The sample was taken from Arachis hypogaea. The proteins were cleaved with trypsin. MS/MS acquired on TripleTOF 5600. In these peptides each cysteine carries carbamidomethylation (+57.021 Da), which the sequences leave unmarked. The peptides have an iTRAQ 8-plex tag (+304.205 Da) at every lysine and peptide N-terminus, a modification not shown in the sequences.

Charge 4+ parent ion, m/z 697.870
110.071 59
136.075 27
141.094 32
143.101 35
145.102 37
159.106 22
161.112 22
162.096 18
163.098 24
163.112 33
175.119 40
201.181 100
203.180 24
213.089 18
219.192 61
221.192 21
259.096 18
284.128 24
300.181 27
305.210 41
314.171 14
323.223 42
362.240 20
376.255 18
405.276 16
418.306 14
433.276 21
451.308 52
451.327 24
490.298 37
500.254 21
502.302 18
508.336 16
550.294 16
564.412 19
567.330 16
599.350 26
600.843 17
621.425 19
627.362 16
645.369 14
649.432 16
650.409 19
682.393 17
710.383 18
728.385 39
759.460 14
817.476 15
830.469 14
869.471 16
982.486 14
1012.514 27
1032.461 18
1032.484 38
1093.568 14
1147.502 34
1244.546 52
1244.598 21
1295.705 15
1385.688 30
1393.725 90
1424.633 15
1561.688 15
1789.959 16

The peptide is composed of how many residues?
20 residues long.

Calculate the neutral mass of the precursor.
Applying (m/z − 1.00728) × 4 yields 2787.451 Da.

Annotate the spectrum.
ion	m/z
immonium H	110.071
immonium Y	136.075
y1	175.119
AEL internal	314.171
b1	362.240
a2	405.276
b2	433.276
b3	490.298
b8(2+)	500.254
b4	627.362
b5-18	710.383
b5	728.385
y8	1032.484
y9	1147.502
y10	1244.546
y12	1789.959

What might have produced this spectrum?
GAGHTAAELKPN(deam)ESYVMFTR
Certainty: 0.95